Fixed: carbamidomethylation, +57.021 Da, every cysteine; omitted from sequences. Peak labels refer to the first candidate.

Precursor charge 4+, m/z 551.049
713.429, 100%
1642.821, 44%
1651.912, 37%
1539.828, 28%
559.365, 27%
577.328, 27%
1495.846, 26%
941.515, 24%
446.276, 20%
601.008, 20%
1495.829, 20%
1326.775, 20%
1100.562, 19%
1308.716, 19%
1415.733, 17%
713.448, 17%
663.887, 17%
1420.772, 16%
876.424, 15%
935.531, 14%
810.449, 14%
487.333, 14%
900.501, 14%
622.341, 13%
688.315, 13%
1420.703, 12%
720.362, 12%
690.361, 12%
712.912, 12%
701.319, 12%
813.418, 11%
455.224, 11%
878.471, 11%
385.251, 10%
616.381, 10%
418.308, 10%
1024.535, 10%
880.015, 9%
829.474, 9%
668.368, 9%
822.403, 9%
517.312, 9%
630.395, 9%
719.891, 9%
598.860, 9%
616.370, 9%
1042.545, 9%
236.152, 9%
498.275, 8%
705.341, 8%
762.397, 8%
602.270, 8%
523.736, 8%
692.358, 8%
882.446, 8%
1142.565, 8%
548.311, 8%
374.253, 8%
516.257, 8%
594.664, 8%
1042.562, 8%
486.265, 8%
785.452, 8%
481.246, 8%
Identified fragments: 713.429 (y6+); 1642.821 (y14+); 559.365 (b5+); 941.515 (y8+); 446.276 (b4+); 810.449 (y7-NH3+); 487.333 (y4+); 878.471 (y15++); 616.381 (y5+); 1024.535 (y9-H2O+); 374.253 (y3+); 1042.562 (y9+); 785.452 (b7+)
Suggested sequence: IGFKIPETCITNNPEIARK, confident, 99%
Formula: C97H161N27O29S
Intensity explained: 31%
Protein's organism: Chryseobacterium nematophagum
Neutral mass: 2200.167 Da

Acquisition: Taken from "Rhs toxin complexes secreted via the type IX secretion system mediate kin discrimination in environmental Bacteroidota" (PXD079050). The sample analysed here came from Chryseobacterium nematophagum. Sample details: material: culture supernatant (secreted proteins); time: overnight culture; extract: TCA precipitation. For digestion, trypsin was used. Instrument: timsTOF HT.